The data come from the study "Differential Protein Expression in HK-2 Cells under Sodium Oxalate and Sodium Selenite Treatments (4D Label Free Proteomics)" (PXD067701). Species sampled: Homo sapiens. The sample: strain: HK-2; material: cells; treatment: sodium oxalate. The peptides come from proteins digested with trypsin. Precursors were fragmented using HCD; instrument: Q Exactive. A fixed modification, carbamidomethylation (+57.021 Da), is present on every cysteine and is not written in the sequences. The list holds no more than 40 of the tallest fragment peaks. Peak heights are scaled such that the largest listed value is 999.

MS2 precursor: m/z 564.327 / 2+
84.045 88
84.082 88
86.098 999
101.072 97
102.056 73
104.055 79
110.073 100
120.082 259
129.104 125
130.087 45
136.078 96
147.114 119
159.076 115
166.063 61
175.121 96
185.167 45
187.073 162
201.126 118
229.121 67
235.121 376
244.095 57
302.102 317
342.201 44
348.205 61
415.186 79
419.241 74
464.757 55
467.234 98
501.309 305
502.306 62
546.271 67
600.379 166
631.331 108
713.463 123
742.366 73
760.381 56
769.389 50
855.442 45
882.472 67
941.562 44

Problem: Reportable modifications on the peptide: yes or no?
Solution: No, there is none to report.

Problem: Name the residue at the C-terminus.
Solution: K (lysine).

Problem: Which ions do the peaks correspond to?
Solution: 147.114 = y1 +K, 501.309 = y5, 600.379 = y6 +V, 713.463 = y7 +L, 941.562 = y9 +DL, 187.073 = b2 +DA, 302.102 = b3 +D, 415.186 = b4 +L, 882.472 = b9, 129.104 = y1-H2O, 130.087 = y1-NH3, 159.076 = a2, 201.126 = internal-DL-CO, 229.121 = internal-DL, 84.082 = immonium K-NH3, 86.098 = immonium L/I

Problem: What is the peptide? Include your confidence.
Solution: DADLLVPASVK (99%)

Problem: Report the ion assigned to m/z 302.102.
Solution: The peak at m/z 302.102 is the ion b3, which here means the first 3 residues (DAD), charge 1+.

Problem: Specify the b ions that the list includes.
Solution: b2, b3, b4 and b9.

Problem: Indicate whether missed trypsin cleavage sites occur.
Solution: The peptide contains none.

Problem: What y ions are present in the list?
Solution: y1, y5, y6, y7 and y9.